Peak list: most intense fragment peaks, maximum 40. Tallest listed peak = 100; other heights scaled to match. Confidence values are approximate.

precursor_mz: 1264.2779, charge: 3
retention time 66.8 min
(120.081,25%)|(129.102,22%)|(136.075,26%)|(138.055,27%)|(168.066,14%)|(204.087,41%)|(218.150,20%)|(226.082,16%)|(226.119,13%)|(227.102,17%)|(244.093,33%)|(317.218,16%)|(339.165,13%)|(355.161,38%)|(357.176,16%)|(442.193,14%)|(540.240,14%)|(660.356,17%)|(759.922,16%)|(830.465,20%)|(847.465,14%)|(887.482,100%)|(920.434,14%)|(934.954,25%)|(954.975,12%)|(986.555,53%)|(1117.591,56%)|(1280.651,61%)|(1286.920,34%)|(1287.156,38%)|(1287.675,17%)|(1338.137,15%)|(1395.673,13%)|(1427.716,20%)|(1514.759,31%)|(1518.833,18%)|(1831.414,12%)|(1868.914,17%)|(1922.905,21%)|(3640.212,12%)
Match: ENINSFQGLLDGKYDDLPEQSFYMVGGIDEVVAK
Match confidence: 0.90
Explained intensity: 72%; Backbone bonds with an ion: 15 of 33; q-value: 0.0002; Precursor neutral mass: 3789.812 Da; Residues the ladder does not order: N4-L10, D11-L17, P18-Q20, G27-I28, D29-V31, A33-K34
Peaks accounted for: 218.150: y2 +AK, 317.218: y3 +V, 660.356: y6 +DEV, 830.465: y8 +GI, 887.482: y9 +G, 986.555: y10 +V, 1117.591: y11 +M, 1280.651: y12 +Y, 1427.716: y13 +F, 1514.759: y14 +S, 1868.914: y17 +PEQ, 934.954: y17^2, 1338.137: y24^2, 1831.414: y33^2, 244.093: b2 +EN, 357.176: b3 +I, 1922.905: b17, 129.102: y1-H2O, 226.082: b2-H2O, 339.165: b3-H2O, 540.240: b5-H2O, 227.102: int PE, 355.161: int PEQ, 442.193: int PEQS, 120.081: imm. F, 136.075: imm. Y

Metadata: Sample conditions: organism: Brassica napus; material: rapeseed protein isolate; extract: alkaline extraction, acid precipitation, soluble at pH 7.2, ultrafiltration 3 kDa. Proteolytic enzyme: trypsin. Fragmentation: HCD; instrument: Orbitrap Exploris 480.